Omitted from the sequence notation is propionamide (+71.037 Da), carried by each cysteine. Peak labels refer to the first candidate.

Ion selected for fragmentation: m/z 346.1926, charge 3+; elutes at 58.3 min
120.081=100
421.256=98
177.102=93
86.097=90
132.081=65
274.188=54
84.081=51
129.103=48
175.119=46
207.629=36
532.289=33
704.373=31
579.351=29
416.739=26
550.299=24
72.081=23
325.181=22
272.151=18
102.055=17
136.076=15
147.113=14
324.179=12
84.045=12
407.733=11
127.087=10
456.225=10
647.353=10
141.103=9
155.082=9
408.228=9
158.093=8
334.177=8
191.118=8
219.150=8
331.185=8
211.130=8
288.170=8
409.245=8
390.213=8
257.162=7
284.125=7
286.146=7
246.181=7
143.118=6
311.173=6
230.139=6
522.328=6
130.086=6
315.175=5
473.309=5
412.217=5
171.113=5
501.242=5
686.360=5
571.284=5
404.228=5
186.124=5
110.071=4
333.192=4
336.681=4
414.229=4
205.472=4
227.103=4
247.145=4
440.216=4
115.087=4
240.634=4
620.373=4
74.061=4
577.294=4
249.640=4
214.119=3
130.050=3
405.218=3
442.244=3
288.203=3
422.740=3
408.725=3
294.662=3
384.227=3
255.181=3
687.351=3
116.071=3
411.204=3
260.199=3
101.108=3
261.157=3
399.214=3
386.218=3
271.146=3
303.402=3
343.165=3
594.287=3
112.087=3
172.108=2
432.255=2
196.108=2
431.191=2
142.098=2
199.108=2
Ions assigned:
- y1 +R, 175.119
- y3 +AS, 333.192
- y7^2, 405.218
- b5^2, 288.170
- b6 +E, 704.373
- y1-NH3, 158.093
- y3-H2O, 315.175
- b6-H2O, 686.360
- b6-NH3, 687.351
- V immonium, 72.081
- E-H2O immonium, 84.045
- L/I immonium, 86.097
- E immonium, 102.055
- H immonium, 110.071
- R-NH3 immonium, 112.087
Top candidate: QVLHPEASR
Posterior probability: 30%
Could also be: other 70%
Measured neutral mass: 1035.556 Da

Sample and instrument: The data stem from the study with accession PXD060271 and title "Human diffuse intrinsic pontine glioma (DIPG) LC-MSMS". The sample comes from Homo sapiens. Protein digestion was performed with trypsin. Peptides were fragmented with HCD and the spectra were recorded on Q Exactive HF.